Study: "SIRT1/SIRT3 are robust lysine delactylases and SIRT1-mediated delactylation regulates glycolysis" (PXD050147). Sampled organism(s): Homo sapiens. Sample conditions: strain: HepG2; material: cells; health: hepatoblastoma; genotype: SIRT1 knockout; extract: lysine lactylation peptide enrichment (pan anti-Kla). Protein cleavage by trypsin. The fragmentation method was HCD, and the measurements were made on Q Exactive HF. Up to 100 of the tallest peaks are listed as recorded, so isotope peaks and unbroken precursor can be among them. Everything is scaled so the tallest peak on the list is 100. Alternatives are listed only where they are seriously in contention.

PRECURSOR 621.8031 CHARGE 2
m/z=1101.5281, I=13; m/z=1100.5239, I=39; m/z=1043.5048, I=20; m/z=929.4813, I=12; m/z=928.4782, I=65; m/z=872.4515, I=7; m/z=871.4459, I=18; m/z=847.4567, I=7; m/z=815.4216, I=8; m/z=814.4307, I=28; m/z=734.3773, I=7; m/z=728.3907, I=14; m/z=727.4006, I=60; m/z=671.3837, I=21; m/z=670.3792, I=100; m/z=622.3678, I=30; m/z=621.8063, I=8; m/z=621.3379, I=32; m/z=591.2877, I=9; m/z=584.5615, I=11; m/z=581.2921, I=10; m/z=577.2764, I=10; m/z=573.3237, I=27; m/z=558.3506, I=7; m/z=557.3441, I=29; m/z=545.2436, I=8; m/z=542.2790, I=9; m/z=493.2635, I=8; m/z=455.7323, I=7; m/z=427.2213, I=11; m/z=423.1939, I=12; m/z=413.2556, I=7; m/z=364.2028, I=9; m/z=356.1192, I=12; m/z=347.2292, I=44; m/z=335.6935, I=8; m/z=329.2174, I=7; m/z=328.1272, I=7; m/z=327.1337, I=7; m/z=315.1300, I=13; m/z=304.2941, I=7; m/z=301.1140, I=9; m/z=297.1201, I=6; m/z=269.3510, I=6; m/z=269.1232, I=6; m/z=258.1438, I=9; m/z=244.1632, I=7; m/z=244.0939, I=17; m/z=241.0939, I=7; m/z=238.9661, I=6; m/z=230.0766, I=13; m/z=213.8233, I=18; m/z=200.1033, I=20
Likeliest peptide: AAGDGGSGPPEK(lac)K 60%; or AAGDGGSGPPEKK(lac) 15%
Fragment annotation, taking the likeliest candidate:
ion	m/z
b3+	200.1033
int(GDG)	230.0766
int(AGD)	244.0939
b4-H2O+	297.1201
int(AGDG)	301.1140
b4+	315.1300
y2-H2O+	329.2174
y2+	347.2292
y6++	364.2028
y8-H2O++	427.2213
y9-H2O++	455.7323
y4+	573.3237
y12-H2O++	577.2764
precursor++	621.8063
y5+	670.3792
y5+ M+1	671.3837
y6+	727.4006
y7+	814.4307
y8+	871.4459
y8+ M+1	872.4515
y9+	928.4782
y9+ M+1	929.4813
y10+	1043.5048
y11+	1100.5239
y11+ M+1	1101.5281